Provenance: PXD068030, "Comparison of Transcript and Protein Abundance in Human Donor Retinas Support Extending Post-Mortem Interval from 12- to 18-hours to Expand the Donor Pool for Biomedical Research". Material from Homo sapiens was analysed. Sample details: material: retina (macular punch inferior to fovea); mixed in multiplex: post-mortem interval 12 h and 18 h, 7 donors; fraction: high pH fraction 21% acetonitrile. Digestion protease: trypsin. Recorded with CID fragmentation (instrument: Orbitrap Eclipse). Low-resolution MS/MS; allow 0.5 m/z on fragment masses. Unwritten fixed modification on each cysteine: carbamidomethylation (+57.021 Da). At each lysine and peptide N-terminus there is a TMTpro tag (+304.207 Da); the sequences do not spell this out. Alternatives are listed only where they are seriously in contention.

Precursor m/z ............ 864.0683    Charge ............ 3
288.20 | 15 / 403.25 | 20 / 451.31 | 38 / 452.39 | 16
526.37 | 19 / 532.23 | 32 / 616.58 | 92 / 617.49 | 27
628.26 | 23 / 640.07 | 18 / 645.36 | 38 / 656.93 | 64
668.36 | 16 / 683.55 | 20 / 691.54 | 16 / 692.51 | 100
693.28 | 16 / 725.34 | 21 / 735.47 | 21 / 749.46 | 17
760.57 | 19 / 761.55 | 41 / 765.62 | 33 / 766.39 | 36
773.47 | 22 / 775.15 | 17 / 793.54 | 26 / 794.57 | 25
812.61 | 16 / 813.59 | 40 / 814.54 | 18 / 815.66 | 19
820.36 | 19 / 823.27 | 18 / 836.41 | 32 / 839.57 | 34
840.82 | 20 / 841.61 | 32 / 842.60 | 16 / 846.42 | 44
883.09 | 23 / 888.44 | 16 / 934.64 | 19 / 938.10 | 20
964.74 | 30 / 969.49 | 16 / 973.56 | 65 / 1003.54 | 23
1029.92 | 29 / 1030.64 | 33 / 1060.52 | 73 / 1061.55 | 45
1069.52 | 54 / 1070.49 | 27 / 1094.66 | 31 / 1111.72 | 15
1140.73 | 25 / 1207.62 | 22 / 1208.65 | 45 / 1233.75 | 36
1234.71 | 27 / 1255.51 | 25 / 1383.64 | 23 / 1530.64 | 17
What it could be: {"M[+15.9949]CINTEWGAFGDDGALEDIR": 0.99}
Chemical formula: C104[13C]7H169N27[15N]2O38S2 | Monoisotopic mass: 2589.1800 Da | Cleavages seen: 16 of 19 | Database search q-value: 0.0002 | Protein: Hexokinase HKDC1 (HKDC1, Q2TB90) | Measured neutral mass: 2589.183 Da | Order not shown by the fragments: M1-I3, T5-E6
What each peak is: 288.20 -> y2+; 403.25 -> y3+; 532.23 -> y4+; 645.36 -> y5+; 773.47 -> y7+; 888.44 -> y8+; 1003.54 -> y9+; 1060.52 -> y10+; 1207.62 -> y11+; 640.07 -> y12++; 668.36 -> y13++; 761.55 -> y14++; 725.34 -> b3+; 839.57 -> b4+; 1069.52 -> b6+; 1255.51 -> b7+; 656.93 -> b8++; 1383.64 -> b9+; 692.51 -> b9++; 1530.64 -> b10+; 938.10 -> b14++; 973.56 -> b15++; 1029.92 -> b16++; 1094.66 -> b17++; 1208.65 -> b19++; 628.26 -> y5-NH3+ or b7++; 1061.55 -> y10+ isotope; 1070.49 -> b6+ isotope